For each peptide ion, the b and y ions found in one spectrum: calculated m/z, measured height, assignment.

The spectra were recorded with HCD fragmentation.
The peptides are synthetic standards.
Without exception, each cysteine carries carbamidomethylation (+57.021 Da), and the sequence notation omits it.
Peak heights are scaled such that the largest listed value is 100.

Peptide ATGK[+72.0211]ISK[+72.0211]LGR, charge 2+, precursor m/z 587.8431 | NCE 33
173.0921 11 b2
175.1190 5 y1
230.1135 1 b3
232.1404 14 y2
272.1605 1 b5++
345.2245 13 y3
373.2320 1 y6++
430.2296 13 b4
472.2766 2 b8++
473.2900 4 y7++
501.8008 1 y8++
543.3137 3 b5
545.3406 13 y4
552.3246 1 y9++
630.3457 1 b6
632.3726 100 y5
745.4567 97 y6
830.4618 1 b7
943.5459 1 b8
945.5728 11 y7
1002.5942 45 y8
1103.6418 2 y9

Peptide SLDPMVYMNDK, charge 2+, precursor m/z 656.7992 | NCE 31
147.1128 33 y1
201.1234 100 b2
316.1503 39 b3
335.6469 4 y5++
376.1827 7 y3
499.2277 42 y8++
507.2231 27 y4
556.7412 3 y9++
613.2832 3 y10++
643.3120 4 b6
670.2865 36 y5
769.3549 39 y6
900.3954 18 y7
937.4158 1 b8
997.4482 43 y8
1112.4751 20 y9

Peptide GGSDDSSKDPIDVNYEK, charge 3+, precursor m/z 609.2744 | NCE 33
115.0502 10 b2
147.1128 10 y1
202.0822 10 b3
276.1554 11 y2
317.1092 5 b4
425.1647 4 b9++
432.1361 2 b5
439.2187 17 y3
473.6911 4 b10++
489.2505 13 y8++
519.1682 1 b6
546.7640 1 y9++
553.2617 25 y4
587.7466 2 b12++
606.2002 1 b7
610.8115 4 y10++
652.3301 28 y5
654.3275 4 y11++
697.8436 9 y12++
734.2952 5 b8
755.3570 12 y13++
767.3570 100 y6
812.8705 9 y14++
849.3221 30 b9
856.3865 5 y15++
880.4411 14 y7
946.3748 9 b10
977.4938 48 y8
1059.4589 1 b11
1092.5208 19 y9
1174.4858 2 b12
1220.6157 2 y10
1273.5543 1 b13
1307.6478 2 y11

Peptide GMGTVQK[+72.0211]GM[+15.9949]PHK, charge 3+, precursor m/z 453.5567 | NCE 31
147.1128 52 y1
189.0692 87 b2
191.1159 1 y3++
246.0907 11 b3
284.1717 18 y2
293.1443 4 y5++
347.1384 2 b4
381.2245 85 y3
393.2024 13 y6++
457.2317 40 y7++
506.7658 52 y8++
528.2599 11 y4
557.2897 14 y9++
574.2654 1 b6
585.2814 99 y5
585.8004 100 y10++
606.7786 1 b11++
651.3207 1 y11++
774.3815 2 b7
785.3975 73 y6
831.4029 1 b8
913.4560 33 y7
1012.5244 8 y8

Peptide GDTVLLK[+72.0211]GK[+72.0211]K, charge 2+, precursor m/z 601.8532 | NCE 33
147.1128 16 y1
173.0557 5 b2
274.1034 34 b3
347.2289 16 y2
359.2289 2 y5++
373.1718 12 b4
404.2504 50 y3
415.7709 4 y6++
465.3051 1 y7++
486.2558 8 b5
599.3399 3 b6
604.3665 57 y4
717.4505 68 y5
830.5346 100 y6
856.4775 1 b8
929.6030 19 y7
1030.6506 5 y8

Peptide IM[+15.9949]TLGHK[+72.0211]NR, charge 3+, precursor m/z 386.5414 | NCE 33
175.1190 33 y1
289.1619 20 y2
313.6721 46 y4++
342.1828 30 y5++
362.1744 2 b3
398.7249 20 y6++
449.2487 10 y7++
489.2780 53 y3
522.7664 3 y8++
626.3369 26 y4
683.3583 100 y5
796.4424 34 y6
897.4901 5 y7